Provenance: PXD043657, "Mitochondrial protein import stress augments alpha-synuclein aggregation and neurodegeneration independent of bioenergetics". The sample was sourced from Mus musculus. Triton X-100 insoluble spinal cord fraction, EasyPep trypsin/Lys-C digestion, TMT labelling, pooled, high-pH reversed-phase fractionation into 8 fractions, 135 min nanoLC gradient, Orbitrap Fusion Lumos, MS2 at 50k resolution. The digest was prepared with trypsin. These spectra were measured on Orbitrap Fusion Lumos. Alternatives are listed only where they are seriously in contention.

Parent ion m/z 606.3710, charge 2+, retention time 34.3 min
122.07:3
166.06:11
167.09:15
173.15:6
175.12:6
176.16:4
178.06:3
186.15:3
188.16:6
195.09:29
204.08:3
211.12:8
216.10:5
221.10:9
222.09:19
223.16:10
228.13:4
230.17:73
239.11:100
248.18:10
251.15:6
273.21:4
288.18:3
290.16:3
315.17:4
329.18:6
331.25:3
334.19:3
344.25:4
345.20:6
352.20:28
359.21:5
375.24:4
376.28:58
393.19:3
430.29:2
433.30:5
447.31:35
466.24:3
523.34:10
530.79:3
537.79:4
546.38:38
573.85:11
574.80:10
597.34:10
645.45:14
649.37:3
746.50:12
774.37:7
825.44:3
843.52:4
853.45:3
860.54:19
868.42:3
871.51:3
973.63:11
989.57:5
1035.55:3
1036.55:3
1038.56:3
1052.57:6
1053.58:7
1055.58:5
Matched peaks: y1 376.28, y2 447.31, y3 546.38, y4 645.45, y5 746.50, y6 860.54, y7 973.63, b2 239.11, b3 352.20, b4 466.24, y2-NH3 430.29, y6-NH3 843.52, b2-H2O 221.10, b3-H2O 334.19, a2 211.12, int NT 216.10, int HI-CO 223.16, int IN 228.13, int HI 251.15, int NTV 315.17, int INT 329.18, whole tag 230.17
Match: THINTVVAK(tmt)
P(correct): 99%
Other possibilities: none
Elemental formula: C51[13C]4H95N14[15N]O15
Calculated mass: 1210.7237 Da
Precursor error: +3.1 ppm
Backbone bonds with an ion: 7 of 8
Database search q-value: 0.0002
Protein match: Reticulon-1 (Rtn1, Q8K0T0)
Residues: 759-767
Taxon: Mus musculus